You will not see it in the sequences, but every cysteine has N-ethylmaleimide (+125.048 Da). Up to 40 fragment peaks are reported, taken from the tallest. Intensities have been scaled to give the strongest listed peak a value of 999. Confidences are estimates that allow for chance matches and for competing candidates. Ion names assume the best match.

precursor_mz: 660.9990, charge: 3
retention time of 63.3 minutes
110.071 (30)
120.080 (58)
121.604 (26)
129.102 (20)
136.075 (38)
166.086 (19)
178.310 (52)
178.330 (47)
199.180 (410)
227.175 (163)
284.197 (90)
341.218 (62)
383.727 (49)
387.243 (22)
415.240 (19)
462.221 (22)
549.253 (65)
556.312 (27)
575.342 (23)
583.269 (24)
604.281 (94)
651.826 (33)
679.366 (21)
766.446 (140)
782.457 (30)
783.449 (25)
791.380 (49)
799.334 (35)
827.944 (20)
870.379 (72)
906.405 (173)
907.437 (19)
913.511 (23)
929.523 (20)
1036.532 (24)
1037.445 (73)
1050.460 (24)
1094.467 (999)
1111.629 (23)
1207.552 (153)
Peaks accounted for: 341.22 = y3 +PPK, 556.31 = y5 +SQ, 766.45 = y7 +PL, 383.73 = y7^2+, 913.51 = y8 +F, 1111.63 = y10 +PT, 583.27 = b5, 799.33 = b7 +TD, 870.38 = b8 +A, 129.10 = y1-18, 1050.46 = b10-18, 110.07 = imm(H), 120.08 = imm(F)
First choice: SHNLMTDAPTFPLSQPPK
Est. probability: 0.90
Could also be: nothing close
PTMs: none | Molecular formula: C88H137N23O27S | Species: Rhodotorula toruloides

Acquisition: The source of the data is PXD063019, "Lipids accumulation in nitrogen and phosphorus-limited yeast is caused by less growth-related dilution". Species listed for the study: Yarrowia lipolytica and Rhodotorula toruloides. Sample conditions: strain: IFO0880; material: cells; method: label-free data-dependent acquisition, Orbitrap Fusion Lumos. The protease here was trypsin. Fragmented using HCD.